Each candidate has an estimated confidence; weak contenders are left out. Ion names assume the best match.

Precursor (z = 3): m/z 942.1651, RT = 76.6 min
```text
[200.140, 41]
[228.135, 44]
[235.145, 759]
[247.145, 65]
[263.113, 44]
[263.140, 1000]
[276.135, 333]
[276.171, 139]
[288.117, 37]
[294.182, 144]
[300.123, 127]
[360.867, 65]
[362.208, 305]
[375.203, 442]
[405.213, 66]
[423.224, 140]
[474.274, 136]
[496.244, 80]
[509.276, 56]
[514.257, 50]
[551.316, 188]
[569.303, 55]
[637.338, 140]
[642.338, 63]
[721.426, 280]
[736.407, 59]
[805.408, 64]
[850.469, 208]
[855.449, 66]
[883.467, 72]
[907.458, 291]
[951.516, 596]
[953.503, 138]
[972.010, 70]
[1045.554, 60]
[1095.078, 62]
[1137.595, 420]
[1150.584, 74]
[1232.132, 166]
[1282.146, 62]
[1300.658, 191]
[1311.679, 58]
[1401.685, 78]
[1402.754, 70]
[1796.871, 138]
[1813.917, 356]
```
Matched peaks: {"294.182": "y2 +FK", "423.224": "y3 +E", "551.316": "y4 +K", "721.426": "y6 +GL", "850.469": "y7 +E", "951.516": "y8 +T", "1137.595": "y9 +W", "569.303": "y9^2", "1300.658": "y10 +Y", "1813.917": "y15", "907.458": "y15^2", "1232.132": "y20^2", "263.140": "b2 +VY", "362.208": "b3 +V", "509.276": "b4 +F", "637.338": "b5 +Q", "736.407": "b6 +V", "883.467": "b7 +F", "276.171": "y2-H2O", "405.213": "y3-H2O", "1796.871": "y15-NH3", "235.145": "a2", "200.140": "QV-CO internal", "228.135": "QV internal", "247.145": "VF internal", "276.135": "FQ internal", "288.117": "TEG internal", "375.203": "VFQ internal", "474.274": "VFQV internal"}
Proposed sequence: VYVFQVFKPSDLTYWTEGLKEFK, very strong, 99%
Modified residues: none
Elemental formula: C138H198N28O36
Share of listed intensity explained: 85%
Backbone bonds with an ion: 15 of 22
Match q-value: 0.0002
Source protein: PH domain-containing protein DDB_G0275795 (DDB_G0275795, Q1ZXL0)
Protein positions: 193-215
Protein's organism: Dictyostelium discoideum
Precursor neutral mass: 2823.473 Da

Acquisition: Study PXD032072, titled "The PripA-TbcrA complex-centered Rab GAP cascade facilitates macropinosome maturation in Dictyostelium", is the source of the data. Source organism: Dictyostelium discoideum. The peptides come from proteins digested with trypsin. The fragmentation method was HCD, and the measurements were made on Q Exactive.